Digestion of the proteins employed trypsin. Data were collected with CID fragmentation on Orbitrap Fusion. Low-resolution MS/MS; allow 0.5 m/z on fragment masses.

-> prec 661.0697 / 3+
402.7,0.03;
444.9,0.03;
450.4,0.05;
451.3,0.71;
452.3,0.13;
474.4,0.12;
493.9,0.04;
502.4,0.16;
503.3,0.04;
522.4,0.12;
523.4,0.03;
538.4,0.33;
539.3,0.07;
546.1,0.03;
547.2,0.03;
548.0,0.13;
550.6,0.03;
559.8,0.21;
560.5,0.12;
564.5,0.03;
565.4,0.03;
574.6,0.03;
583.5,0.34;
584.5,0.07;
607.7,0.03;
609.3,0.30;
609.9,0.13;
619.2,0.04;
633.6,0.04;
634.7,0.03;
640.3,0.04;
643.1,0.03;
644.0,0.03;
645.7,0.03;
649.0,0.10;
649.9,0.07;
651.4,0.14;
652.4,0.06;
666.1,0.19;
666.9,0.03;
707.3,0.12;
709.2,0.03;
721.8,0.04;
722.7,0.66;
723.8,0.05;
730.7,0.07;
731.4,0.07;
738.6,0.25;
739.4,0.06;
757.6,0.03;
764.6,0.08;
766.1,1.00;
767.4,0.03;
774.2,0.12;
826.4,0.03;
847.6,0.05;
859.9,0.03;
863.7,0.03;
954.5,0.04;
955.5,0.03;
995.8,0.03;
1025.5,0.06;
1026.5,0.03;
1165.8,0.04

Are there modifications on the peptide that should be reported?
Yes, record a TMTpro tag on the N-terminus and a TMTpro tag on K12.

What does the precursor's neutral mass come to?
That works out to 1980.187 Da: (m/z − 1.00728) × 3.

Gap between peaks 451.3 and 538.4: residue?
A difference of 87.1 is observed; it matches serine (S), residue mass 87.0.

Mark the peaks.
451.3 -> y1 | 538.4 -> y2 | 651.4 -> y3 | 764.6 -> y4 | 863.7 -> y5 | 546.1 -> y7^2+ | 559.8 -> b7^2+ | 609.3 -> b8^2+ | 722.7 -> b10^2+ | 766.1 -> b11^2+ | 502.4 -> b2-18 | 666.1 -> b9^2+ or y9-18^2+ | 452.3 -> y1 isotope | 539.3 -> y2 isotope | 652.4 -> y3 isotope

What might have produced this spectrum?
[TMTpro]-QSLEENIVILSK[TMTpro]
Reliability: 99%

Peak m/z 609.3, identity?
That's b8^2+ at m/z 609.3, in other words the first 8 residues (QSLEENIV), charge 2+.

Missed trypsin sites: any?
Missed sites: 0.

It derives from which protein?
Hyaluronan mediated motility receptor (HMMR, O75330), residues 273 to 284.

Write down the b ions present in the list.
b7, b8, b10 and b11.